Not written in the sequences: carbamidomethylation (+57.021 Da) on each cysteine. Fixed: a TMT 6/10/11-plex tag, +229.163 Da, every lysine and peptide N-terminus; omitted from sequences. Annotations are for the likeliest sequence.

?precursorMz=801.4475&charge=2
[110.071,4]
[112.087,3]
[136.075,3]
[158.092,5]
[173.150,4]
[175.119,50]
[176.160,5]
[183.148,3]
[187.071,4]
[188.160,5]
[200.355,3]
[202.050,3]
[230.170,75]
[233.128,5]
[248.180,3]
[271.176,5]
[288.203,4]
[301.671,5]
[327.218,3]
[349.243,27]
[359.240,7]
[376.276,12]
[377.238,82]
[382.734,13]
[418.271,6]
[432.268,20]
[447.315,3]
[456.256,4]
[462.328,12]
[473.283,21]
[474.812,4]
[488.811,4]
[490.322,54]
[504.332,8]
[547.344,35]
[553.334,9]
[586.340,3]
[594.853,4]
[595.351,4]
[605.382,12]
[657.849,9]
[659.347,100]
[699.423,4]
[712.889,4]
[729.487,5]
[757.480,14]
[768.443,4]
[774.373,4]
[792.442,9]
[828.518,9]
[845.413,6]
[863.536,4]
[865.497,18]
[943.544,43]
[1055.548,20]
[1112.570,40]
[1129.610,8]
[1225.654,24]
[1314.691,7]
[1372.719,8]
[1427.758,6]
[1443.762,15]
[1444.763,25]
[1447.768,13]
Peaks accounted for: 175.119 [y1 +R], 288.203 [y2 +I], 359.240 [y3 +A], 473.283 [y4 +N], 659.347 [y6 +GE], 774.373 [y7 +D], 845.413 [y8 +A], 1055.548 [y10 +PL], 1112.570 [y11 +G], 1225.654 [y12 +L], 377.238 [b1 +F], 490.322 [b2 +L], 547.344 [b3 +G], 757.480 [b5 +PL], 828.518 [b6 +A], 943.544 [b7 +D], 1129.610 [b9 +GE], 1314.691 [b11 +NA], 158.092 [y1-NH3], 271.176 [y2-NH3], 456.256 [y4-NH3], 349.243 [a1], 462.328 [a2], 729.487 [a5], 792.442 [precursor-H2O++], 187.071 [internal AD], 112.087 [imm(R-NH3)], 230.170 [intact tag]
Best candidate: FLGPLADGENAIR
Conf.: high
Close rivals: nothing close
Modified residues: only the fixed ones | Molecular formula: C69[13C]4H117N18[15N]O21 | Precursor mass error: +1.8 ppm | Share of listed intensity explained: 73% | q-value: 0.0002 | Precursor neutral mass: 1600.880 Da

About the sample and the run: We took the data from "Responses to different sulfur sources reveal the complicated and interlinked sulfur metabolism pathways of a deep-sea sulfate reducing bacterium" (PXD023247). The sample derives from Oceanidesulfovibrio marinus. Experimental condition: run type: fraction series; strain: CS1; material: cells. Proteolysis was carried out with trypsin. The peptide ions were fragmented by HCD; the mass spectrometer was Q Exactive Plus.